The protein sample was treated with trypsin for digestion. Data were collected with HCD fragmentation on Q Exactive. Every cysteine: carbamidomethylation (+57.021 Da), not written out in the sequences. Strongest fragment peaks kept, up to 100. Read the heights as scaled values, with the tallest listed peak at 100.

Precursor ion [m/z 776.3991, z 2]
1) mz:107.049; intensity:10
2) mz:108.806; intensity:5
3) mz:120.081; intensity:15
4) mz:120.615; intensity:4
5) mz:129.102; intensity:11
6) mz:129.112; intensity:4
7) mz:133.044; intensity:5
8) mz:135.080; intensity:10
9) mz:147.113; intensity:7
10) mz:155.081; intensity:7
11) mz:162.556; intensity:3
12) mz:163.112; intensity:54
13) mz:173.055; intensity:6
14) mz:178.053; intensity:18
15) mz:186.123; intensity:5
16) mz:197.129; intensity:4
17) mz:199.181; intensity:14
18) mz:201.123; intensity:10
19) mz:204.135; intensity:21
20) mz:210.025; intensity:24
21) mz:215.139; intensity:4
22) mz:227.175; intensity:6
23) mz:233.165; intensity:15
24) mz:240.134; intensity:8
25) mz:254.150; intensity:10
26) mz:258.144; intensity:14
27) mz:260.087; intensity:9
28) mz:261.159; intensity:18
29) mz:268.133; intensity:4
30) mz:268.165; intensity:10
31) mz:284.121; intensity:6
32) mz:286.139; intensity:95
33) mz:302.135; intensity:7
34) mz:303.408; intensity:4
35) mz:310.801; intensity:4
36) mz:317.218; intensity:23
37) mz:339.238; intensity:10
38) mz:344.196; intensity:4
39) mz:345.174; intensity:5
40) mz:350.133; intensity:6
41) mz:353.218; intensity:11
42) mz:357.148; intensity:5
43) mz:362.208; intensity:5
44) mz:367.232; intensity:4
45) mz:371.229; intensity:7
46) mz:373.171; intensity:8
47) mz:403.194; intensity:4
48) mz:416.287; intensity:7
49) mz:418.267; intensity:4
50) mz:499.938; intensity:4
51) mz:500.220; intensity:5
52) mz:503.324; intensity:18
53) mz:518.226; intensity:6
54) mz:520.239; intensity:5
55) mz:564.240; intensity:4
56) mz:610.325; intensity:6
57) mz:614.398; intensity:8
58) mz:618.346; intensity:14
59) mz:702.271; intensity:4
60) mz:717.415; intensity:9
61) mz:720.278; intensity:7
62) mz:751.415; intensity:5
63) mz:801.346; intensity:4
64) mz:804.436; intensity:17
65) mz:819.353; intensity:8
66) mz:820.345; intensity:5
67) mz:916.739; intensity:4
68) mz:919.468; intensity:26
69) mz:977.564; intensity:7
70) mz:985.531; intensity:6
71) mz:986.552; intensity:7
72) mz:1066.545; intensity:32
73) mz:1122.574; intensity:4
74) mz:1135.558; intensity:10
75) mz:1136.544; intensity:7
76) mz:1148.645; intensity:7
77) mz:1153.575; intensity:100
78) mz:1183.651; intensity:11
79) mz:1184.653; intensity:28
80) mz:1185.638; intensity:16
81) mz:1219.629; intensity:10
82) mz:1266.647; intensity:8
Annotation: 147.11 = y1; 204.14 = y2; 317.22 = y3; 416.29 = y4; 503.32 = y5; 618.35 = y6; 717.42 = y7; 919.47 = y9; 1066.55 = y10; 1153.58 = y11; 1266.65 = y12; 173.06 = b2; 286.14 = b3; 129.10 = y1-H2O; 186.12 = y2-H2O; 1135.56 = y11-H2O; 1136.54 = y11-NH3; 258.14 = a3; 199.18 = internal-LI-CO; 201.12 = internal-IS; 227.18 = internal-LI; 302.14 = internal-DSV; 350.13 = internal-SFD; 120.08 = immonium F
Call: GDLISFDSVDSVLGK
Reliability: 0.99
Alternative assignments: none found
PTMs: none
Chemical formula: C68H110N16O25
Precursor error: +0.5 ppm
Matched intensity: 48%
Order not fixed by the main ion series: G1-D2, D7-S8